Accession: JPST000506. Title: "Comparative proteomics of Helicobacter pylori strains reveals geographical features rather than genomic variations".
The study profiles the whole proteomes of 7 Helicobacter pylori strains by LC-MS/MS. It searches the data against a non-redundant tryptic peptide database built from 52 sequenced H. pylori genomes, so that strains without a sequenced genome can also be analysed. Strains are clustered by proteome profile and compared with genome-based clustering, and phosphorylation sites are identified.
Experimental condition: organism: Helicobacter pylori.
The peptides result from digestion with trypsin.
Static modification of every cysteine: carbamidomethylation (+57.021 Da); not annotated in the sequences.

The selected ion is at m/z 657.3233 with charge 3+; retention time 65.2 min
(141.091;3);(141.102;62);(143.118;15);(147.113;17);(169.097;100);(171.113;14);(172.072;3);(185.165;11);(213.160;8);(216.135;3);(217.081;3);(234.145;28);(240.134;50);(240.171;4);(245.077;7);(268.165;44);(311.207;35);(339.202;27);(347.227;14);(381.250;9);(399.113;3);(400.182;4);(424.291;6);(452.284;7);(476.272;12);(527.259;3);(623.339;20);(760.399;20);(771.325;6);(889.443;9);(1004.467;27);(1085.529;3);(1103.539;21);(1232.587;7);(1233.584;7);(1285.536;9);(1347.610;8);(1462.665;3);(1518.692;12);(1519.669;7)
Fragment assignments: y1 +K (147.113) | y2 +S (234.145) | y3 +L (347.227) | y4 +E (476.272) | y5 +F (623.339) | y6 +H (760.399) | y7 +E (889.443) | y8 +D (1004.467) | y9 +V (1103.539) | y10 +E (1232.587) | b2 +AP (169.097) | b3 +A (240.134) | b4 +V (339.202) | b5 +L (452.284) | b13 (1347.610) | y2-H2O (216.135) | y9-H2O (1085.529) | a2 (141.102) | a4 (311.207) | a5 (424.291) | int(AV-CO) (143.118) | int(AV) (171.113) | int(GN) (172.072) | int(VL-CO) (185.165) | int(VL) (213.160) | int(N(deam)E-CO) (217.081) | int(N(deam)E) (245.077) | int(PAV) (268.165) | int(PAVL) (381.250) | int(LGNN(deam)) (400.182) | int(HFEL) (527.259) | y10 13C (1233.584)
Candidate sequences:
#1 APAVLGNN(deam)EVDEHFELSK - good, 85%
#2 APAVLGN(deam)NEVDEHFELSK - speculative, 10%
These differ only in where the modification sits.
Chemical formula: C86H132N22O31 | Error: +2.6 ppm | Protein match: Alkyl hydroperoxide reductase C (ahpC, P21762) | Species: Helicobacter pylori | Residues whose order the peaks leave open: A1-P2, G6-N8